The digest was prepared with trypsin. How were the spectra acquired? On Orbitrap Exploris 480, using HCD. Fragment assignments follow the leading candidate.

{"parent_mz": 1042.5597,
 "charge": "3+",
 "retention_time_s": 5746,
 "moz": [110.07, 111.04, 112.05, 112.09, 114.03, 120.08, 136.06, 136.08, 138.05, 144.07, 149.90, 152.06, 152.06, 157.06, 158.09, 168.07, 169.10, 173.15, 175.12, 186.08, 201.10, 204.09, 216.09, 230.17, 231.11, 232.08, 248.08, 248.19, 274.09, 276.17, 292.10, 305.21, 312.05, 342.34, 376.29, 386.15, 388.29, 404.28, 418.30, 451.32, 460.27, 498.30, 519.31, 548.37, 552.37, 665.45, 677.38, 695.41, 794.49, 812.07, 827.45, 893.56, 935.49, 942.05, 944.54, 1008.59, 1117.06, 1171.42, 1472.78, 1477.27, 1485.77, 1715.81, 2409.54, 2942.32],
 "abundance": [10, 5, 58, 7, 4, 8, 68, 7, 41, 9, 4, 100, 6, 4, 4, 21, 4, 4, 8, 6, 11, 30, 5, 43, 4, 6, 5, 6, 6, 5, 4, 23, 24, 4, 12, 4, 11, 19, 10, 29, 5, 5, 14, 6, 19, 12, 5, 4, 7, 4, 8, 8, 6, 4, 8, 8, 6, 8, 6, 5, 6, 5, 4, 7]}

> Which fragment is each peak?
451.32 [y1 +K(+304.21)] | 552.37 [y2 +T] | 665.45 [y3 +L] | 794.49 [y4 +E] | 893.56 [y5 +V] | 1008.59 [y6 +D] | 1472.78 [y10] | 404.28 [b1 +(+304.21)-V] | 519.31 [b2 +D] | 677.38 [b4 +AS] | 827.45 [b10(2+)] | 935.49 [b12(2+) +SE] | 1117.06 [b15(2+) +TFD] | 376.29 [a1] | 120.08 [Imm-F] | 305.21 [tag ion]

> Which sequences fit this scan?
(+304.21)-VDASTQK(+304.21)GEESETFDVELTK(+304.21), confident

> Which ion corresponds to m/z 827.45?
mz=827.45; ion=b10(2+); description=the first 10 residues (VDASTQKGEE), charge 2+

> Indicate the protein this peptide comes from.
Multiple PDZ domain protein (MPDZ, O75970), residues 363 to 382.

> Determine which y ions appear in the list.
y1, y2, y3, y4, y5, y6 and y10.